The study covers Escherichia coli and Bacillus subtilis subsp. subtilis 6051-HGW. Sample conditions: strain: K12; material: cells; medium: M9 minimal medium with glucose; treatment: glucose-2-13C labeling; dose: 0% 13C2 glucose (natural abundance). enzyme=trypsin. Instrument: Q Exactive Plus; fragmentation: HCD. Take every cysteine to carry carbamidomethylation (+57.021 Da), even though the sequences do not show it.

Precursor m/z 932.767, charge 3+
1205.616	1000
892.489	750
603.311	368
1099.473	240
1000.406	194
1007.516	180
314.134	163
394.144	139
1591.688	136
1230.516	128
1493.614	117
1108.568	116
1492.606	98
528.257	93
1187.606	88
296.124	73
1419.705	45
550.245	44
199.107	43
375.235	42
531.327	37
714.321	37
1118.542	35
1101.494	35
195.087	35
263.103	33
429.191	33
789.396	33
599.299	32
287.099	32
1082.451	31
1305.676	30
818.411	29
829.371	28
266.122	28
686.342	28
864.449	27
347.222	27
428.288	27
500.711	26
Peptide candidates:
  GHAYVADNGDVMFDVPTDPTYGVLSR 99%
PTMs: none | Chemical formula: C123H182N32O41S | Calculated mass: 2795.2861 Da | Bond coverage: 17 of 25 | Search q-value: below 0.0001 | Source protein: Cysteine--tRNA ligase (cysS, Q8XCT9) | Observed mass: 2795.279 Da
Peak annotations:
y3	375.24
y5	531.33
y8	892.49
y9	1007.52
y10	1108.57
y11	1205.62
y11(2+)	603.31
y13	1419.71
b2	195.09
b3	266.12
b4	429.19
b5	528.26
b6	599.30
b7	714.32
b10	1000.41
b10(2+)	500.71
b11	1099.47
b11(2+)	550.25
b12	1230.52
b14	1492.61
b15	1591.69
y11-H2O	1187.61
b11-NH3	1082.45
int PT	199.11
int FD	263.10
int DNG	287.10
int PTD-H2O	296.12
int PTD	314.13
int MFD	394.14
b14 13C	1493.61